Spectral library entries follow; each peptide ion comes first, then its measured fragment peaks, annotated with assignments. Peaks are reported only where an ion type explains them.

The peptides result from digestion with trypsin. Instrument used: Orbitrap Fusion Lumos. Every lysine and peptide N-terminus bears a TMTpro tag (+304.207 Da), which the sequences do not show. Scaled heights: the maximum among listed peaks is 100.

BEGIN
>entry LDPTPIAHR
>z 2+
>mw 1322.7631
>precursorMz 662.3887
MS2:
175.118	8 (y1)
295.150	4 (y2-NH3)
305.214	5 (whole tag)
383.214	2 (y3)
390.305	3 (a1)
418.298	5 (b1)
533.325	35 (b2)
576.325	2 (y5-NH3)
593.350	5 (y5)
653.377	2 (prec-H2O++)
653.879	4 (prec-NH3++)
713.416	2 (b4-H2O)
731.424	6 (b4)
773.444	3 (y7-H2O)
774.428	6 (y7-NH3)
791.450	100 (y7)
906.478	3 (y8)
1012.600	3 (b7)
1149.646	2 (b8)
END
Reliability: 0.99

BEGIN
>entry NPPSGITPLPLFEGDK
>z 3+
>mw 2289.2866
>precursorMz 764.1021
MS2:
183.149	41 (internal PL-CO)
211.144	39 (internal PL)
249.123	7 (internal FE-CO)
277.118	9 (internal FE)
308.196	7 (internal PLP)
358.212	18 (internal PLF)
419.257	100 (b1)
451.319	46 (y1)
452.250	10 (internal PPSGI)
487.252	12 (internal PLFE)
516.310	12 (b2)
553.296	20 (internal PPSGIT)
555.310	39 (y7++)
566.346	22 (y2)
623.367	85 (y3)
700.393	14 (b4)
734.401	9 (y4-H2O)
752.409	54 (y4)
757.414	47 (b5)
842.505	9 (a6)
870.500	27 (b6)
899.477	55 (y5)
953.535	23 (b7-H2O)
971.545	53 (b7)
1012.563	8 (y6)
1109.612	48 (y7)
1181.682	19 (b9)
END
Reliability: 0.99